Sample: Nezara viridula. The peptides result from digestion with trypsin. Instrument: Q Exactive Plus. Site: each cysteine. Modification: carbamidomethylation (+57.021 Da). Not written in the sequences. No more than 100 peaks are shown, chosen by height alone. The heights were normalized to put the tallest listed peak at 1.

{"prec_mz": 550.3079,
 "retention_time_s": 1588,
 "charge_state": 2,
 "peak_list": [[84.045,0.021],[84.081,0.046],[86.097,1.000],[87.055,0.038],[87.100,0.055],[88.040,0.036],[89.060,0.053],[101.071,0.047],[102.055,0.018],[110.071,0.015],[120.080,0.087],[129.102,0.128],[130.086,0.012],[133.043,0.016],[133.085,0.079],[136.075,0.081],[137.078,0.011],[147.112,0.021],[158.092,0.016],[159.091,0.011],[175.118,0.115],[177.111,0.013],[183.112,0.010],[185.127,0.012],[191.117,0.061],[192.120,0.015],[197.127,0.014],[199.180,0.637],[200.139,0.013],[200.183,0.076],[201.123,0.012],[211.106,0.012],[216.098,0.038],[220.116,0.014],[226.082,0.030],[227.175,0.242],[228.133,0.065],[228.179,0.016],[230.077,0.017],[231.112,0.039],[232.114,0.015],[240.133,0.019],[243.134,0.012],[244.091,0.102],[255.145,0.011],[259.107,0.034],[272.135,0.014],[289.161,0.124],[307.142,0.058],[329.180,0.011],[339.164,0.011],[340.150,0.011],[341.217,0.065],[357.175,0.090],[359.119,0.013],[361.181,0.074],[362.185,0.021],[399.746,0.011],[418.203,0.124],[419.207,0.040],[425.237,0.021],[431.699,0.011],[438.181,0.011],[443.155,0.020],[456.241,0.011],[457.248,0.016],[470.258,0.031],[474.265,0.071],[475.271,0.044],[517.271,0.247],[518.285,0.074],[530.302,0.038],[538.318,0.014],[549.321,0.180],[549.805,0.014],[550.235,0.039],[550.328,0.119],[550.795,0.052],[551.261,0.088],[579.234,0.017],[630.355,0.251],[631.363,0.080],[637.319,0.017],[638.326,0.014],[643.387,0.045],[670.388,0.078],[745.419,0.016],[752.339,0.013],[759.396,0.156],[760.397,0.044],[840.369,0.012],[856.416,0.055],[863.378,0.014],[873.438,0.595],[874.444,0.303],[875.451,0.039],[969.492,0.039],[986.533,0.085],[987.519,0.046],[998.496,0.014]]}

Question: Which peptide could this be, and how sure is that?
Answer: ILNELVENR (confident, 99%)

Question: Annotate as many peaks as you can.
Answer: 84.045 immonium E-H2O | 86.097 immonium L/I | 87.055 immonium N | 87.100 immonium L/I iso1 | 102.055 immonium E | 158.092 y1-NH3 | 175.118 y1 | 199.180 a2 | 200.139 int(LN-CO) | 200.183 a2 iso1 | 216.098 int(NE-CO) | 226.082 int(NE-H2O) | 227.175 b2 | 228.133 int(LN) | 228.179 b2 iso1 | 243.134 int(EL) | 244.091 int(NE) | 272.135 y2-NH3 | 289.161 y2 | 339.164 int(LNE-H2O) | 341.217 b3 | 357.175 int(LNE) | 418.203 y3 | 419.207 y3 iso1 | 456.241 int(NELV) | 470.258 b4 | 517.271 y4 | 630.355 y5 | 631.363 y5 iso1 | 759.396 y6 | 760.397 y6 iso1 | 856.416 y7-NH3 | 873.438 y7 | 874.444 y7 iso1 | 875.451 y7 iso2 | 969.492 y8-NH3

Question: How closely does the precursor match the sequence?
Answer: The expected m/z is 550.3089, making the error -1.9 ppm.

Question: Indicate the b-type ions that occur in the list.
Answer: b2, b3 and b4.

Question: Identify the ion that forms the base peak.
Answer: Ion immonium L/I is the peak at m/z 86.097: the immonium ion of leucine or isoleucine.